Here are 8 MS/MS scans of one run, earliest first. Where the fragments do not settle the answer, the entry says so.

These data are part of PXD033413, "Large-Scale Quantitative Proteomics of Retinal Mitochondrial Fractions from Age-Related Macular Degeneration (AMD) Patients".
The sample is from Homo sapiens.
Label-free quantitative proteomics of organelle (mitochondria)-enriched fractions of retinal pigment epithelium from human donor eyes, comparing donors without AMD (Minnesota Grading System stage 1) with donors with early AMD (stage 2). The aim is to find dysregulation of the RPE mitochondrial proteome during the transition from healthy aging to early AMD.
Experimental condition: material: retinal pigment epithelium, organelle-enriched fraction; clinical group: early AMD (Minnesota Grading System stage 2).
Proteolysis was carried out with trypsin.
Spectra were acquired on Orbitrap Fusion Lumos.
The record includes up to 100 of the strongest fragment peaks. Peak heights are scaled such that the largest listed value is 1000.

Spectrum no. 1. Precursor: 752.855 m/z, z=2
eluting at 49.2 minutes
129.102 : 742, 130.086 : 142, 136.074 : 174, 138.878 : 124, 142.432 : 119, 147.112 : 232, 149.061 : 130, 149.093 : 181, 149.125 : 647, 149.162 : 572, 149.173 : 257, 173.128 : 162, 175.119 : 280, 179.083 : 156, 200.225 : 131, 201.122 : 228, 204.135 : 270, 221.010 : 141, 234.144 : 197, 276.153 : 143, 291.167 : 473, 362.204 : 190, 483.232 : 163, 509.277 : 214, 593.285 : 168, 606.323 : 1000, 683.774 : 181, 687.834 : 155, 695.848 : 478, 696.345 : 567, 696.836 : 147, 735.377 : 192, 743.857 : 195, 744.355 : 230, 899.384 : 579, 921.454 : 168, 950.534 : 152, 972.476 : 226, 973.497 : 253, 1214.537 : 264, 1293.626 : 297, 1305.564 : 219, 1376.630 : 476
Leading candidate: KAAD(-h2o)DTWEPFASGK
Estimated confidence: 0.35
Also possible: KAADD(-h2o)TWEPFASGK (prob. 0.35); KAADDT(-h2o)WEPFASGK (prob. 0.15)
The doubt is over which residue is modified.
Annotation, taking the likeliest candidate:
147.112: y1 +K
204.135: y2 +G
291.167: y3 +S
362.204: y4 +A
509.277: y5 +F
606.323: y6 +P
735.377: y7 +E
921.454: y8 +W
1305.564: y12
1376.630: y13 +A
899.384: b8
1214.537: b11 +PFA
129.102: y1-H2O
130.086: y1-NH3
743.857: p-H2O++
744.355: p-NH3++

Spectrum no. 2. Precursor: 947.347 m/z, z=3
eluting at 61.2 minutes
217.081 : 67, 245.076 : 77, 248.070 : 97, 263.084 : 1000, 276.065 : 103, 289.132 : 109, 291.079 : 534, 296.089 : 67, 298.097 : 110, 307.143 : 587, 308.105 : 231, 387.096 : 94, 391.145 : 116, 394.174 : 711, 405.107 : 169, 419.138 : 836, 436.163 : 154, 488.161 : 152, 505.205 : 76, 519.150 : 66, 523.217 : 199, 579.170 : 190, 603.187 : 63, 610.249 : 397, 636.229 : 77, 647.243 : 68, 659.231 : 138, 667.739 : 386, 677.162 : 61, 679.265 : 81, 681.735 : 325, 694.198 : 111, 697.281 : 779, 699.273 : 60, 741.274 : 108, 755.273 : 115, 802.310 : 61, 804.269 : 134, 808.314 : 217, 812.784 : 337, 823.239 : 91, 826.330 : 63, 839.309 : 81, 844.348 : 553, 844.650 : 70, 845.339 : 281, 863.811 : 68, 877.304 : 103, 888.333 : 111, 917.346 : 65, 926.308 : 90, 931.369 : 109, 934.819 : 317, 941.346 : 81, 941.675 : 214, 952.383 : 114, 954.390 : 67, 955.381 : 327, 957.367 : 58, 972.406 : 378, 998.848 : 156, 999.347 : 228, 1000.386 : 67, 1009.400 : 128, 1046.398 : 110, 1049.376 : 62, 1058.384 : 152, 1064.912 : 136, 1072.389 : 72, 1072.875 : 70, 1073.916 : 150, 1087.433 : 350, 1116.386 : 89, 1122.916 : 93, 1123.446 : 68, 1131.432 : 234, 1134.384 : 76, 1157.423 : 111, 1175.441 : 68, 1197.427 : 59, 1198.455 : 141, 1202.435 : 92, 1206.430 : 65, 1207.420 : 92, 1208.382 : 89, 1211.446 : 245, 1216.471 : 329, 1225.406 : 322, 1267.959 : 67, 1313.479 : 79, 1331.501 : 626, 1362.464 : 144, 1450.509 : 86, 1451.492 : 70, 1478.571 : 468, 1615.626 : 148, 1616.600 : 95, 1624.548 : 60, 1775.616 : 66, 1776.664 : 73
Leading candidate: C(cam)FQ(-nh3)C(cam)DENKC(cam)HFDEDQFSSESC(cam)K
Estimated confidence: 0.75
Also possible: -
Annotation:
307.143: y2 +C(cam)K
394.174: y3 +S
523.217: y4 +E
610.249: y5 +S
697.281: y6 +S
844.348: y7 +F
972.406: y8 +Q
1087.433: y9 +D
1216.471: y10 +E
1331.501: y11 +D
1478.571: y12 +F
1615.626: y13 +H
808.314: y13++
888.333: y14++ +C(cam)
952.383: y15++ +K
1009.400: y16++ +N
1073.916: y17++ +E
1131.432: y18++ +D
1211.446: y19++ +C(cam)
308.105: b2 +C(cam)F
419.138: b3 +Q(-nh3)
579.170: b4 +C(cam)
694.198: b5 +D
823.239: b6 +E
1225.406: b9 +NKC(cam)
1362.464: b10 +H
681.735: b10++
755.273: b11++ +F
1624.548: b12 +D
812.784: b12++
877.304: b13++ +E
934.819: b14++ +D
998.848: b15++ +Q
1072.389: b16++ +F
289.132: y2-H2O
505.205: y4-H2O
679.265: y6-H2O
826.330: y7-H2O
954.390: y8-H2O
955.381: y8-NH3
1198.455: y10-H2O
1064.912: y17-H2O++
1122.916: y18-NH3++
1202.435: y19-H2O++
677.162: b5-NH3
1208.382: b9-NH3
804.269: b12-NH3++
926.308: b14-NH3++
391.145: a3
941.346: p-H2O+++
941.675: p-NH3+++
217.081: internal SE
245.076: internal DE
248.070: internal SC(cam)
276.065: internal C(cam)D
298.097: internal C(cam)H
387.096: internal Q(-nh3)C(cam)D
405.107: internal C(cam)DE
488.161: internal DEDQ
519.150: internal C(cam)DEN
999.347: b15++ iso1

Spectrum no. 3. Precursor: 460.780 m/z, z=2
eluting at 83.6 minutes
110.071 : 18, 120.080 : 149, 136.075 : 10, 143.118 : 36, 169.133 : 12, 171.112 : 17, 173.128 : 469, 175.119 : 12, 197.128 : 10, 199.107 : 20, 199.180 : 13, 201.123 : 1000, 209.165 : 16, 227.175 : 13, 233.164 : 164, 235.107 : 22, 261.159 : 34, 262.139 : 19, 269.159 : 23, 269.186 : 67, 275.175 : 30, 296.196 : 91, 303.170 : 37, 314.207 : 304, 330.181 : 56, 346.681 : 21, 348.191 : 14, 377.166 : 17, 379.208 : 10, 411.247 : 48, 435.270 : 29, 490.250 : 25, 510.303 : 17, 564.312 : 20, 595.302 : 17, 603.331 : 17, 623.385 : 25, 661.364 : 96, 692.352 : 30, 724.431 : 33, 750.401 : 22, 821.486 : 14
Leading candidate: VPTLLQHL
Estimated confidence: 0.90
Also possible: -
Annotation:
269.159: y2 +HL
510.303: y4 +LQ
623.385: y5 +L
724.431: y6 +T
821.486: y7 +P
411.247: y7++
197.128: b2 +VP
379.208: y3-H2O
169.133: a2
110.071: imm(H)

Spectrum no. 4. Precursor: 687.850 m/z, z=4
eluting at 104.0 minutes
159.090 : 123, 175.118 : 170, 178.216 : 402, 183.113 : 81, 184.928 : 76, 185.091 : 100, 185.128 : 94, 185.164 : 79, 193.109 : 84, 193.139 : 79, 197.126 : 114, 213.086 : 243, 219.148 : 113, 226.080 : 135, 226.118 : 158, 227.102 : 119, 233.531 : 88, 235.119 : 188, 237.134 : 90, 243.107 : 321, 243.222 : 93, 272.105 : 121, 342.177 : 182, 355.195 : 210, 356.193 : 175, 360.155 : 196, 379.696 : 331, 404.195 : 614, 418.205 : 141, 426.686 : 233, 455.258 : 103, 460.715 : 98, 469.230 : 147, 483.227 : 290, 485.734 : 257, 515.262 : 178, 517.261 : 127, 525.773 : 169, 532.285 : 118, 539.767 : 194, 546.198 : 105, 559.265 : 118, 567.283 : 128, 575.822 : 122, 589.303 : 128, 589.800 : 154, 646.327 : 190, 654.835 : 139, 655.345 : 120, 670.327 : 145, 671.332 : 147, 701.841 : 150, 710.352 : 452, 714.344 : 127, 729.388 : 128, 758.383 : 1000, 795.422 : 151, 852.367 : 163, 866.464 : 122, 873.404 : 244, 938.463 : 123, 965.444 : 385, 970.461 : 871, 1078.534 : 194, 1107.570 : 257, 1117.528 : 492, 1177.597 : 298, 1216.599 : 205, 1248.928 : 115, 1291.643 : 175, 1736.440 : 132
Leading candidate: C(pyrocam)KIDTHNIIVNQLVFPDPEKPC(cam)K
Estimated confidence: 0.75
Also possible: -
Annotation:
404.195: y3 +PC(cam)K
532.285: y4 +K
758.383: y6 +PE
379.696: y6++
873.404: y7 +D
970.461: y8 +P
485.734: y8++
1117.528: y9 +F
559.265: y9++
1216.599: y10 +V
272.105: b2 +C(pyrocam)K
852.367: b7
426.686: b7++
965.444: b8 +I
483.227: b8++
1078.534: b9 +I
539.767: b9++
1177.597: b10 +V
589.303: b10++
1291.643: b11 +N
646.327: b11++
710.352: b12++ +Q
515.262: y4-NH3
701.841: b12-NH3++
185.091: internal PD-CO
213.086: internal PD
227.102: internal PE
243.107: internal NQ
342.177: internal VNQ
355.195: internal PEK
356.193: internal NQL
360.155: internal FPD
455.258: internal IVNQ
589.800: b10++ iso1

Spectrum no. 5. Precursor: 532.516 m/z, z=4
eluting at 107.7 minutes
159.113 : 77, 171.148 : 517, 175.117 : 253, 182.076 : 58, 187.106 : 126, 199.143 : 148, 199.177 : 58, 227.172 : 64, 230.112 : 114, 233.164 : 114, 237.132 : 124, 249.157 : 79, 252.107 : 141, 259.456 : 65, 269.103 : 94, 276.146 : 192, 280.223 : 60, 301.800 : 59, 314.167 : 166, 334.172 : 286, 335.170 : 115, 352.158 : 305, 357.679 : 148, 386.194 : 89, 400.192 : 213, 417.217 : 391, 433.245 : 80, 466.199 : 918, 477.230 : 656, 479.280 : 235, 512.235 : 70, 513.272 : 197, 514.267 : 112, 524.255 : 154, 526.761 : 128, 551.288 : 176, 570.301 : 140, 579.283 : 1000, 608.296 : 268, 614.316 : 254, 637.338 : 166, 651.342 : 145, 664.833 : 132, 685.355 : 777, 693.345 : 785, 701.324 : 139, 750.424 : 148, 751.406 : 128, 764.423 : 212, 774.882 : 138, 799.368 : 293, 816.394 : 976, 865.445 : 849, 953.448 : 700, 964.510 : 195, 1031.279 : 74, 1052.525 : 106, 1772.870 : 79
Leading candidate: DVHNIYGLYVHMATAD(-h2o)GLR
Estimated confidence: 0.80
Also possible: -
Annotation:
175.117: y1 +R
513.272: y5
614.316: y6 +T
685.355: y7 +A
816.394: y8 +M
953.448: y9 +H
477.230: y9++
1052.525: y10 +V
526.761: y10++
608.296: y11++ +Y
664.833: y12++ +L
693.345: y13++ +G
774.882: y14++ +Y
352.158: b3 +DVH
466.199: b4 +N
579.283: b5 +I
799.368: b7 +YG
400.192: b7++
334.172: y7-H2O++
187.106: a2
551.288: a5
237.132: internal VH
252.107: internal HN
269.103: internal HM

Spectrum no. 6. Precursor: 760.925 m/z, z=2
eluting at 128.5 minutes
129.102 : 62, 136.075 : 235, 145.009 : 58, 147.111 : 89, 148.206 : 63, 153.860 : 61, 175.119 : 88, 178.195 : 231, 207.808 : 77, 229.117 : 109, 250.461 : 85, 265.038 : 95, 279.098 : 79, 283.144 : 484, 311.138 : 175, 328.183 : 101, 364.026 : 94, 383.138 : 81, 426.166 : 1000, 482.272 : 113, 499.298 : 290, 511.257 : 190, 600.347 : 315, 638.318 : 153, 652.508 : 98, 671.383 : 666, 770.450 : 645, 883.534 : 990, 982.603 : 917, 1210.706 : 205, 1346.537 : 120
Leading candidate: FYDIVLVATPLNR
Estimated confidence: 0.99
Also possible: -
Annotation:
175.119: y1 +R
499.298: y4 +PLN
600.347: y5 +T
671.383: y6 +A
770.450: y7 +V
883.534: y8 +L
982.603: y9 +V
1210.706: y11 +DI
311.138: b2 +FY
426.166: b3 +D
638.318: b5 +IV
482.272: y4-NH3
283.144: a2
229.117: internal DI
279.098: internal YD
136.075: imm(Y)

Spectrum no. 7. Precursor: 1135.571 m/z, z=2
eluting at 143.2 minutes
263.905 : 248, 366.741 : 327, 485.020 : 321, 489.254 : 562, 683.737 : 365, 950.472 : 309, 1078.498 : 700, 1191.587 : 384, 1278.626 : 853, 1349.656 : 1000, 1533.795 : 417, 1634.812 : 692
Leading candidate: GFQGFVTALASIC(cam)SSAAIAWGR
Estimated confidence: 0.90
Also possible: -
Annotation:
489.254: y4
1078.498: y10
1191.587: y11 +I
1278.626: y12 +S
1349.656: y13 +A
1533.795: y15 +AL
1634.812: y16 +T

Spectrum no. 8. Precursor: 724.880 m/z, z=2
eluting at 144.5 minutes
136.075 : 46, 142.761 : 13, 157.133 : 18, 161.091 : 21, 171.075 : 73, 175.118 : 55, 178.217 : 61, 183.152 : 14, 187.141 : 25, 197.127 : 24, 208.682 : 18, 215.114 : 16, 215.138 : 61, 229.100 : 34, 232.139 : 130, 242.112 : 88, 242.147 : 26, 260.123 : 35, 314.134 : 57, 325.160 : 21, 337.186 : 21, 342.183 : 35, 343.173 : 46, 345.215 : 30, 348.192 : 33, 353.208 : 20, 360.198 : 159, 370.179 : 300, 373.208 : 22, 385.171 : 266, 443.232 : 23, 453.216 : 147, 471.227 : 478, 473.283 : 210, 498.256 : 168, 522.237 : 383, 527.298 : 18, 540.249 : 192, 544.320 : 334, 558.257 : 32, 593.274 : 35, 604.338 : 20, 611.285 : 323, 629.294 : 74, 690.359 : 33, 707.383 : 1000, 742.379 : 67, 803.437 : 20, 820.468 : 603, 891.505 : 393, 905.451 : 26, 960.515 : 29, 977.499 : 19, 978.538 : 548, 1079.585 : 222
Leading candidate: C(pyrocam)LLTSAIYALQGR
Estimated confidence: 0.70
Also possible: -
Annotation:
175.118: y1 +R
232.139: y2 +G
360.198: y3 +Q
473.283: y4 +L
544.320: y5 +A
707.383: y6 +Y
820.468: y7 +I
891.505: y8 +A
978.538: y9 +S
1079.585: y10 +T
370.179: b3 +C(pyrocam)LL
471.227: b4 +T
558.257: b5 +S
629.294: b6 +A
742.379: b7 +I
905.451: b8 +Y
215.114: y2-NH3
343.173: y3-NH3
527.298: y5-NH3
690.359: y6-NH3
803.437: y7-NH3
453.216: b4-H2O
540.249: b5-H2O
611.285: b6-H2O
229.100: a2
342.183: a3
443.232: a4
197.127: internal LT-H2O
215.138: internal LT
242.112: internal TSA-H2O
260.123: internal TSA
348.192: internal AIY
373.208: internal LTSA
136.075: imm(Y)